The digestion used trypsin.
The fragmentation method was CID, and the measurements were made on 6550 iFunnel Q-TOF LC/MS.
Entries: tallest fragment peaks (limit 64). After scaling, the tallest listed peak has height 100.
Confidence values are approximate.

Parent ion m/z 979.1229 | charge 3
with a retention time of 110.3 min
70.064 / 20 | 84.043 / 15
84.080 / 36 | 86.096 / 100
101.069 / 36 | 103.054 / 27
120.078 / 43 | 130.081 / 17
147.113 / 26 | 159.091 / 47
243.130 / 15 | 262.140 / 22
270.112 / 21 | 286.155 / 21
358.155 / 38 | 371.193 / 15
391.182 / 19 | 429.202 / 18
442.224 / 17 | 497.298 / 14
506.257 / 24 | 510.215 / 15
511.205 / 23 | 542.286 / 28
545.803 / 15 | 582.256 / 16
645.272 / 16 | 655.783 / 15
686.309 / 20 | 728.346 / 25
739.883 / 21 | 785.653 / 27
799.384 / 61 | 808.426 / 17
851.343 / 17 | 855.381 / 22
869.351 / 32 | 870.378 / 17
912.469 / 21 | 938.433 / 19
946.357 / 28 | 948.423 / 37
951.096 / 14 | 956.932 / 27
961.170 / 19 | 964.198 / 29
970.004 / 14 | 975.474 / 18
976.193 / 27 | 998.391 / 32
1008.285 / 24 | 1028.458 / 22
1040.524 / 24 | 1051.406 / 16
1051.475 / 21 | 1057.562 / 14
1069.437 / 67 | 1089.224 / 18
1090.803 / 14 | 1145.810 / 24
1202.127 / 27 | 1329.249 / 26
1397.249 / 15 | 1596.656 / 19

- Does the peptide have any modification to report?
  None.

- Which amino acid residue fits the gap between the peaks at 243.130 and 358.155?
  Gap: 115.025 | Match: aspartate (D) | Residue mass: 115.027

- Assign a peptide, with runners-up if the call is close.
  IEDAIDAAIQWLDGNQLAESDEFEDK
ID confidence: high

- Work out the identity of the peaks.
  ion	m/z
y1	147.113
y2	262.140
y3	391.182
y7	869.351
y8	998.391
y9	1069.437
y11++	655.783
y14	1596.656
y15++	855.381
y16++	948.423
b2	243.130
b3	358.155
b4	429.202
b5	542.286
b7	728.346
b8	799.384
b9	912.469
b10	1040.524
y7-H2O	851.343
y9-H2O	1051.406
internal-AIDA	371.193
imm(K-NH3)	84.080
imm(L/I)	86.096
imm(F)	120.078
imm(W)	159.091

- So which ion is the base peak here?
  That's imm(L/I) at m/z 86.096, in other words the immonium ion of leucine or isoleucine.

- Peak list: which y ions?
  y1, y2, y3, y7, y8, y9, y11, y14, y15 and y16.